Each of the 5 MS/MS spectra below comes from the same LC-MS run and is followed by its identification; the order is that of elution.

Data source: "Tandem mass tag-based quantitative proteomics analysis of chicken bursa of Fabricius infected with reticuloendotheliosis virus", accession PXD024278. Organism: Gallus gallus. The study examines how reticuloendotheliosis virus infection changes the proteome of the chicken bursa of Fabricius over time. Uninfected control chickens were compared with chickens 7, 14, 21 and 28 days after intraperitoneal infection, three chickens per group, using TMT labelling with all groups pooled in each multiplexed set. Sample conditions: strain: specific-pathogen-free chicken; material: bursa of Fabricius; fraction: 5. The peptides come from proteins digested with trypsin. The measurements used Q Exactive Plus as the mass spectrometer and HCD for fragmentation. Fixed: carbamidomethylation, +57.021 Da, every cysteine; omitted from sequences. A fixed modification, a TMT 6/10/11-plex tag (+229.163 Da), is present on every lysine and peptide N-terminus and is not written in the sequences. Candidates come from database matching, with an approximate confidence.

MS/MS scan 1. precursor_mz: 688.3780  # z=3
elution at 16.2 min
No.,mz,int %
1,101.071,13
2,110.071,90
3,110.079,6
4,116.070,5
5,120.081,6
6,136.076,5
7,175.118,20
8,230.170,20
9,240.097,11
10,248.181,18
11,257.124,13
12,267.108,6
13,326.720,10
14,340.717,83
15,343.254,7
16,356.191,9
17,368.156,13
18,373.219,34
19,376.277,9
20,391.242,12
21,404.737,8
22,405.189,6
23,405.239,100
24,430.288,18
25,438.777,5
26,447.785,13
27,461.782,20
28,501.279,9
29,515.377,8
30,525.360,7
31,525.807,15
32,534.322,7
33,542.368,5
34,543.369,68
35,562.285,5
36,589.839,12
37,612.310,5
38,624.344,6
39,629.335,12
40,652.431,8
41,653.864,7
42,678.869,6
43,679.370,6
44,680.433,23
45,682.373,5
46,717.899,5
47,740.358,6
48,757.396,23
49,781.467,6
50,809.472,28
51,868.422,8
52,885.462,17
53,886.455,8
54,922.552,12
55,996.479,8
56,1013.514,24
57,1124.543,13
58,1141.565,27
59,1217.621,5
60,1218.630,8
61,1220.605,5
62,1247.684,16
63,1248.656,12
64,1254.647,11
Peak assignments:
* 175.12 = y1
* 373.22 = y3
* 501.28 = y4
* 629.34 = y5
* 757.40 = y6
* 885.46 = y7
* 1013.51 = y8
* 1141.57 = y9
* 1254.65 = y10
* 343.25 = b1
* 430.29 = b2
* 543.37 = b3
* 680.43 = b4
* 340.72 = b4 2+
* 809.47 = b5
* 405.24 = b5 2+
* 922.55 = b6
* 461.78 = b6 2+
* 525.81 = b7 2+
* 589.84 = b8 2+
* 653.86 = b9 2+
* 717.90 = b10 2+
* 356.19 = y3-NH3
* 612.31 = y5-NH3
* 740.36 = y6-NH3
* 868.42 = y7-NH3
* 996.48 = y8-NH3
* 1124.54 = y9-NH3
* 562.29 = y9-H2O 2+
* 525.36 = b3-H2O
* 515.38 = a3
* 652.43 = a4
* 682.37 = precursor-H2O 3+
* 257.12 = internal-QQ
* 267.11 = internal-HE
* 101.07 = immonium Q
* 110.07 = immonium H
* 230.17 = cleaved tag
Candidate: LSIHEIQQQQQQPTR
Confidence: 0.99
Calculated mass: 2062.1122 Da | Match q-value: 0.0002 | Order not fixed by the main ion series: P13-T14

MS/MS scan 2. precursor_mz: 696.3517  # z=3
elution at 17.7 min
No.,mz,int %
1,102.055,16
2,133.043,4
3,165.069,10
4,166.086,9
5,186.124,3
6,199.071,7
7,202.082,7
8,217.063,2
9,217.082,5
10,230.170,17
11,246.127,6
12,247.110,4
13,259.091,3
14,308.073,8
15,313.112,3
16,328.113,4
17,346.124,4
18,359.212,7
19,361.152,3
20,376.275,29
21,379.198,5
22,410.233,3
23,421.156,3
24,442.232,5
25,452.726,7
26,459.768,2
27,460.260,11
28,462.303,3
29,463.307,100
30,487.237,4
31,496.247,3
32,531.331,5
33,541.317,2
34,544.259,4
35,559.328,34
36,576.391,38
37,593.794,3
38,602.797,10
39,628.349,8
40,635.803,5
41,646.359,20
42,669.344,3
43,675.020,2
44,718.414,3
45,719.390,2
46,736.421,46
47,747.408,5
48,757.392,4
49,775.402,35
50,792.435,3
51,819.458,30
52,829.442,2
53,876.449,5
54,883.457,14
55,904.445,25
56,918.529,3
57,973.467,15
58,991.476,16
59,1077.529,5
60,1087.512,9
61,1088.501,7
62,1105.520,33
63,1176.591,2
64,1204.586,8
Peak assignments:
* 376.28 = y1
* 463.31 = y2
* 576.39 = y3
* 736.42 = y4
* 883.46 = y5
* 442.23 = y5 2+
* 359.21 = b1
* 460.26 = b2
* 559.33 = b3
* 646.36 = b4
* 775.40 = b5
* 904.45 = b6
* 991.48 = b7
* 1105.52 = b8
* 1204.59 = b9
* 718.41 = y4-H2O
* 719.39 = y4-NH3
* 819.46 = y5-CH4SO
* 410.23 = y5-CH4SO 2+
* 918.53 = y6-CH4SO
* 541.32 = b3-H2O
* 628.35 = b4-H2O
* 757.39 = b5-H2O
* 973.47 = b7-H2O
* 1087.51 = b8-H2O
* 1088.50 = b8-NH3
* 531.33 = a3
* 747.41 = a5
* 876.45 = a6
* 1077.53 = a8
* 1176.59 = a9
* 675.02 = precursor-CH4SO 3+
* 199.07 = internal-SE-H2O
* 202.08 = internal-SN
* 217.08 = internal-SE
* 247.11 = internal-VM[+15.9949]
* 259.09 = internal-EE
* 308.07 = internal-M[+15.9949]C
* 328.11 = internal-SEE-H2O
* 346.12 = internal-SEE
* 361.15 = internal-NVM[+15.9949]
* 421.16 = internal-M[+15.9949]CL
* 102.06 = immonium E
* 133.04 = immonium C(cam)
* 230.17 = cleaved tag
Candidate: ETVSEESNVM[+15.9949]CLSK
Confidence: 0.99
Calculated mass: 2086.0328 Da | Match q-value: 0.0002 | Order not fixed by the main ion series: none

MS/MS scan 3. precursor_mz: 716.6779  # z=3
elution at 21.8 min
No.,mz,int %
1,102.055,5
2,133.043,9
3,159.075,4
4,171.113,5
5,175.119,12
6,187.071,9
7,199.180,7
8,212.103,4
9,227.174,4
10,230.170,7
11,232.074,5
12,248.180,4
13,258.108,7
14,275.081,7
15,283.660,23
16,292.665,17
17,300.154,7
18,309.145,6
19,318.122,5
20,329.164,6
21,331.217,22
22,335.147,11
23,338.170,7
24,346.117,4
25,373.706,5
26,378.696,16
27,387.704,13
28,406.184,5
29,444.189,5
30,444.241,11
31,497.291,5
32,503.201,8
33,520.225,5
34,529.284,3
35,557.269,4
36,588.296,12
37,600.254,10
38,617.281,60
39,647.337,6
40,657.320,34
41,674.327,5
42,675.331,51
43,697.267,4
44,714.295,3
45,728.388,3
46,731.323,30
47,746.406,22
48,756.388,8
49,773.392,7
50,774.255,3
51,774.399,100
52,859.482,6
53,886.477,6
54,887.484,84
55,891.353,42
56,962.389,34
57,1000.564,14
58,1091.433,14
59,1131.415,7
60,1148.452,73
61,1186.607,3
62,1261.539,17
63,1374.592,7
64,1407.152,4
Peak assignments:
* 175.12 = y1
* 335.15 = y2
* 406.18 = y3
* 520.23 = y4
* 617.28 = y5
* 309.15 = y5 2+
* 731.32 = y6
* 891.35 = y7
* 962.39 = y8
* 1091.43 = y9
* 1148.45 = y10
* 1261.54 = y11
* 331.22 = b1
* 588.30 = b3
* 675.33 = b4
* 774.40 = b5
* 887.48 = b6
* 1000.56 = b7
* 318.12 = y2-NH3
* 503.20 = y4-NH3
* 600.25 = y5-NH3
* 714.30 = y6-NH3
* 657.32 = b4-H2O
* 756.39 = b5-H2O
* 647.34 = a4
* 746.41 = a5
* 859.48 = a6
* 159.08 = internal-GE-CO
* 171.11 = internal-IG
* 187.07 = internal-GE
* 199.18 = internal-LI-CO
* 212.10 = internal-NP
* 227.17 = internal-LI
* 232.07 = internal-AC
* 258.11 = internal-GEA
* 275.08 = internal-CN
* 300.15 = internal-IGE
* 346.12 = internal-ACN
* 444.19 = internal-PCSV
* 102.06 = immonium E
* 133.04 = immonium C(cam)
* 230.17 = cleaved tag
Candidate: TPCSVLIGEACNPNACR
Confidence: 0.99
Calculated mass: 2147.0125 Da | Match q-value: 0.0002 | Order not fixed by the main ion series: P2-C3

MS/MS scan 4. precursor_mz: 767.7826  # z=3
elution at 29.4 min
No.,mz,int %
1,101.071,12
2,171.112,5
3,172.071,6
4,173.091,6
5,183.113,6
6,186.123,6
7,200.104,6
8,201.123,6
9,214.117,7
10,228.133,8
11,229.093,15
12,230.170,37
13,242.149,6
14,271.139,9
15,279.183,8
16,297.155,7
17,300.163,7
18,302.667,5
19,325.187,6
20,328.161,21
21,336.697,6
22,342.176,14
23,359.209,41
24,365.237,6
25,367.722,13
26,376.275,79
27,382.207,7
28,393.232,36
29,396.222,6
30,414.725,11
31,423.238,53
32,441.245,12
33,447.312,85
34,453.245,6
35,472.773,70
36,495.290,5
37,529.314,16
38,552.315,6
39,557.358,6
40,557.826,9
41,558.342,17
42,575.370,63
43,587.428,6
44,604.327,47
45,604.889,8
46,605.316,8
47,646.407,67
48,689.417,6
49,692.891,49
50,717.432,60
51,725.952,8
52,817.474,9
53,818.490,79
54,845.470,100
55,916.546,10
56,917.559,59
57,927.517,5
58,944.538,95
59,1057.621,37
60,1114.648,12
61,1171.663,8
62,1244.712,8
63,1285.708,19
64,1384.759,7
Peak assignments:
* 376.28 = y1
* 447.31 = y2
* 575.37 = y3
* 646.41 = y4
* 818.49 = y6
* 917.56 = y7
* 1244.71 = y11
* 393.23 = b1
* 604.33 = b3
* 845.47 = b5
* 944.54 = b6
* 1057.62 = b7
* 1114.65 = b8
* 1171.66 = b9
* 1285.71 = b10
* 557.36 = y3-H2O
* 558.34 = y3-NH3
* 927.52 = b6-NH3
* 365.24 = a1
* 817.47 = a5
* 916.55 = a6
* 171.11 = internal-IG
* 172.07 = internal-GN
* 173.09 = internal-TA
* 183.11 = internal-VT-H2O
* 186.12 = internal-NV-CO
* 200.10 = internal-AQ
* 201.12 = internal-VT
* 214.12 = internal-NV
* 228.13 = internal-NL
* 229.09 = internal-GGN
* 242.15 = internal-LQ
* 271.14 = internal-GNV
* 325.19 = internal-PNL
* 328.16 = internal-GGNV
* 342.18 = internal-IGGN
* 453.25 = internal-PNLQ
* 552.32 = internal-PNLQV
* 101.07 = immonium Q
* 230.17 = cleaved tag
Candidate: YPNLQVIGGNVVTAAQAK
Confidence: 0.99
Calculated mass: 2300.3258 Da | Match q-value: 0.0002 | Order not fixed by the main ion series: P2-N3, L4-Q5, T13-A14

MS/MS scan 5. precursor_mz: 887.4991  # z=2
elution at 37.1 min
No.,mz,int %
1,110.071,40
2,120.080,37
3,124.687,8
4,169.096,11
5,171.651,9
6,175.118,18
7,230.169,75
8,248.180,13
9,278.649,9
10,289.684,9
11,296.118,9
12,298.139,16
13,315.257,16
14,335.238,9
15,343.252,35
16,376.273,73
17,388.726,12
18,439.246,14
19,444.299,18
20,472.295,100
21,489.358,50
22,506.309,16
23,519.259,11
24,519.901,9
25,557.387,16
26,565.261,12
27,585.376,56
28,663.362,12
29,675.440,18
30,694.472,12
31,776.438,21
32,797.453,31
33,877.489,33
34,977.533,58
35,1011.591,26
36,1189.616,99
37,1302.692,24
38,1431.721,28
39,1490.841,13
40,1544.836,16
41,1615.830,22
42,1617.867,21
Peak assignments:
* 175.12 = y1
* 506.31 = y4
* 977.53 = y8
* 1189.62 = y10
* 1302.69 = y11
* 1431.72 = y12
* 343.25 = b1
* 472.30 = b2
* 585.38 = b3
* 797.45 = b5
* 1011.59 = b7
* 315.26 = a1
* 444.30 = a2
* 557.39 = a3
* 120.08 = immonium F
* 230.17 = cleaved tag
Candidate: LEIPDTLQELFAR
Confidence: 0.90
Calculated mass: 1772.9875 Da | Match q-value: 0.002 | Order not fixed by the main ion series: P4-D5, T6-L7, Q8-E9, L10-A12